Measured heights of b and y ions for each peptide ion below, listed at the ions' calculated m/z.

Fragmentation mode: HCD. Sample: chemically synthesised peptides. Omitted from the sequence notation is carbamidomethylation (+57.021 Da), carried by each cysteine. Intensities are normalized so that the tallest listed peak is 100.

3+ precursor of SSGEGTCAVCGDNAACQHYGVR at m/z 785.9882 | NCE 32
175.071, int 25 b2; 175.119, int 40 y1; 232.093, int 10 b3; 274.187, int 8 y2; 316.169, int 4 y5++;
331.209, int 63 y3; 361.135, int 15 b4; 418.157, int 2 b5; 460.214, int 10 y7++; 494.272, int 64 y4;
495.732, int 15 y8++; 519.205, int 6 b6; 531.251, int 7 y9++; 588.272, int 20 y10++; 631.331, int 51 y5;
645.786, int 6 y11++; 674.297, int 39 y12++; 750.272, int 3 b8; 754.312, int 100 y13++; 759.390, int 32 y6;
803.846, int 47 y14++; 839.365, int 29 y15++; 849.341, int 3 b9; 919.420, int 75 y7; 969.904, int 10 y17++;
990.457, int 58 y8; 998.415, int 19 y18++; 1061.495, int 19 y9; 1091.447, int 7 y20++; 1175.537, int 24 y10;
1290.564, int 7 y11; 1347.586, int 31 y12; 1507.616, int 31 y13; 1606.685, int 7 y14; 1677.722, int 3 y15

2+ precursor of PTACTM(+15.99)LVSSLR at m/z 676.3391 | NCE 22
175.119, int 21 y1; 199.108, int 75 b2; 270.145, int 26 b3; 288.203, int 8 y2; 375.235, int 24 y3;
430.175, int 33 b4; 462.267, int 100 y4; 531.223, int 5 b5; 541.770, int 9 y9++; 561.336, int 49 y5;
577.289, int 52 y10++; 627.813, int 43 y11++; 674.420, int 26 y6; 678.259, int 8 b6; 791.343, int 23 b7;
821.455, int 24 y7; 890.411, int 37 b8; 922.503, int 56 y8; 1082.533, int 55 y9; 1153.570, int 96 y10;
1254.618, int 19 y11

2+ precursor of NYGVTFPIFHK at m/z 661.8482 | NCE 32
147.113, int 11 y1; 278.114, int 100 b2; 284.172, int 38 y2; 321.192, int 2 y5++; 335.135, int 78 b3;
394.726, int 2 y6++; 431.240, int 33 y3; 434.203, int 6 b4; 445.250, int 2 y7++; 494.784, int 1 y8++;
523.295, int 3 y9++; 535.251, int 2 b5; 544.324, int 4 y4; 588.795, int 1 b10++; 604.827, int 2 y10++;
641.377, int 78 y5; 682.320, int 1 b6; 779.372, int 1 b7; 788.445, int 23 y6; 889.493, int 50 y7;
988.561, int 11 y8; 1045.583, int 51 y9; 1208.646, int 1 y10

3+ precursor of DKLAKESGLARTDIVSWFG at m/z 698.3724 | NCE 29
223.108, int 69 y2; 244.129, int 6 b2; 357.213, int 5 b3; 409.187, int 4 y3; 428.250, int 5 b4;
585.336, int 4 b11++; 661.349, int 2 y12++; 685.388, int 3 b6; 693.373, int 14 b13++; 749.915, int 30 b14++;
799.449, int 57 b15++; 842.965, int 100 b16++; 925.494, int 3 y17++; 936.005, int 94 b17++

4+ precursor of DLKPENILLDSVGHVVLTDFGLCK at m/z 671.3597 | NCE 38
147.113, int 23 y1; 229.118, int 29 b2; 307.143, int 100 y2; 349.179, int 8 b6++; 357.213, int 8 b3;
420.228, int 12 y3; 462.263, int 7 b8++; 477.242, int 48 y8++; 477.249, int 48 y4; 624.317, int 52 y5;
697.352, int 86 b6; 739.344, int 22 y6; 766.401, int 16 y14++; 766.409, int 16 b14++; 810.436, int 70 b7;
823.914, int 9 y15++; 840.392, int 29 y7; 880.456, int 13 y16++; 923.520, int 19 b8; 953.476, int 32 y8;
1052.544, int 36 y9; 1151.613, int 19 y10; 1151.631, int 19 b10

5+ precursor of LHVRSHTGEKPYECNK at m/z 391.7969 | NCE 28
147.113, int 37 y1; 244.142, int 39 b6+++; 251.150, int 75 b2; 261.156, int 28 y2; 277.824, int 14 b7+++;
365.709, int 51 b6++; 405.676, int 68 y6++; 409.189, int 26 y10+++; 416.233, int 20 b7++; 421.186, int 58 y3;
469.249, int 14 b12+++; 469.724, int 29 y7++; 509.265, int 36 b9++; 512.264, int 28 b13+++; 534.245, int 16 y8++;
535.919, int 15 y13+++; 550.229, int 65 y4; 562.756, int 81 y9++; 565.607, int 19 b14+++; 568.942, int 38 y14+++;
613.280, int 28 y10++; 713.292, int 50 y5; 810.345, int 100 y6

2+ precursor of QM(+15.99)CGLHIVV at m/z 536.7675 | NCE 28
118.086, int 49 y1; 217.155, int 100 y2; 372.152, int 84 b6++; 428.694, int 36 b7++; 478.228, int 26 b8++;
743.296, int 29 b6; 797.434, int 24 y7

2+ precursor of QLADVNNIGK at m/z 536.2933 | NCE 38
147.113, int 46 y1; 204.134, int 100 y2; 242.150, int 15 b2; 317.218, int 39 y3; 431.261, int 26 y4;
527.282, int 21 b5; 545.304, int 55 y5; 644.373, int 42 y6; 759.400, int 41 y7; 830.437, int 42 y8